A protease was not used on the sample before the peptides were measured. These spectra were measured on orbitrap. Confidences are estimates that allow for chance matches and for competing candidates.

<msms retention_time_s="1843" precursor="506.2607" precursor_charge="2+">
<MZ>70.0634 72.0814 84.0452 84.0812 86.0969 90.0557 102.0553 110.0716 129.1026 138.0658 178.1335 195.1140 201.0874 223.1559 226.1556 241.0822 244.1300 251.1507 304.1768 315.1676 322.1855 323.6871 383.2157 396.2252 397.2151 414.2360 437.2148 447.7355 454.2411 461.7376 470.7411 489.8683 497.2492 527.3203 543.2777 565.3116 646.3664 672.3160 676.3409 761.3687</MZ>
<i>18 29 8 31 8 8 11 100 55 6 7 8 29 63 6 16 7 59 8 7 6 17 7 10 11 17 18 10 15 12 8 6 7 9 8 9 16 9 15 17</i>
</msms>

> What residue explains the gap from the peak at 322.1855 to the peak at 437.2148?
The observed gap, 115.0293, agrees with the residue mass of aspartate (D), 115.0269.

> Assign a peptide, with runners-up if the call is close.
#1 HLADKVEEA	very high, 99%

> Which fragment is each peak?
immonium H (110.0716), a2 (223.1559), b2 (251.1507), immonium K-NH3 (84.0812), y2-H2O (201.0874), immonium V (72.0814), b4 (437.2148), y7 (761.3687), b6-H2O²⁺ (323.6871), int. ADKV (414.2360), b6-H2O (646.3664), b8²⁺ (461.7376), immonium E (102.0553), b7²⁺ (397.2151), b5 (565.3116), y6-H2O (672.3160), immonium E-H2O (84.0452), y1 (90.0557), immonium L/I (86.0969), b3-H2O (304.1768), p-H2O²⁺ (497.2492), int. ADK (315.1676), int. DK (244.1300), b3 (322.1855)

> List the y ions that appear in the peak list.
y1 and y7.

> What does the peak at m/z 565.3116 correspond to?
The signal at m/z 565.3116 is annotated b5: the first 5 residues (HLADK), charge 1+.

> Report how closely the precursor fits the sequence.
The calculated m/z is 506.2589, so the error is +3.5 ppm.

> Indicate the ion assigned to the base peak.
m/z 110.0716 = immonium H; the immonium ion of histidine.